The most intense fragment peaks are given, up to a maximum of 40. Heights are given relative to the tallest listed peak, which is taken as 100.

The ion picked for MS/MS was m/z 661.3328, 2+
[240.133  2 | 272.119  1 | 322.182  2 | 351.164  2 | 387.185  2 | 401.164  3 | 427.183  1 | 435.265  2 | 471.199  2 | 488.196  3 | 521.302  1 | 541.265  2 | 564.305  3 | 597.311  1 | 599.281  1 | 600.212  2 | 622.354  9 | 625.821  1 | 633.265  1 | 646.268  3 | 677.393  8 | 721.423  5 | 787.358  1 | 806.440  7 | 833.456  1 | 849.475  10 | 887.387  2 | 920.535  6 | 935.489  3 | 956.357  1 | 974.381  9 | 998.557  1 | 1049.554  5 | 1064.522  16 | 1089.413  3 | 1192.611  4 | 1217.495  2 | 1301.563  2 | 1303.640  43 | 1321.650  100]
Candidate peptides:
  EKEEELEIFR, 99%
Modified residues: none; Molecular formula: C58H92N14O21; Precursor mass error: -3.9 ppm; Taxon: Periconia digitata; Order not shown by the fragments: F9-R10
Interpreted peaks:
mz,ion
1321.650,prec
1064.522,y8
677.393,y5
806.440,y6
1192.611,y9
564.305,y4
935.489,y7
240.133,b2-H2O
322.182,y2
435.265,y3
387.185,b3
887.387,b7
Probable second peptide in the scan: AAEEAQVTFNIK (2+), giving b4 401.164, y4 521.302, y5 622.354, y6 721.423, y7 849.475, y9 1049.554

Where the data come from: Origin (species): Periconia digitata. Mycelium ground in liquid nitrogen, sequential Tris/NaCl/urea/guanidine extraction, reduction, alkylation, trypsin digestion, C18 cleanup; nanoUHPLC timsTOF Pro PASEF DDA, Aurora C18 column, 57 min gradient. Sample conditions: strain: Y3 (CNCM I-4278); material: mycelium. Proteins were subjected to digestion with trypsin. The mass spectrometer used for acquisition was timsTOF Pro.